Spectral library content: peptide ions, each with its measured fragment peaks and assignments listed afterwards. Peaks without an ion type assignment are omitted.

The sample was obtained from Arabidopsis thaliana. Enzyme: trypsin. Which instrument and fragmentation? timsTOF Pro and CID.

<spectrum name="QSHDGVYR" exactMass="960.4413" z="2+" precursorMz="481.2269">
<Mz>338.1879 373.6850 417.2054 494.2786 609.3065 746.3668</Mz>
<h>14 27 18 100 86 64</h>
<annotation>"y2+" "y6++" "y7++" "y4+" "y5+" "y6+"</annotation>
</spectrum>
Conf.: 0.99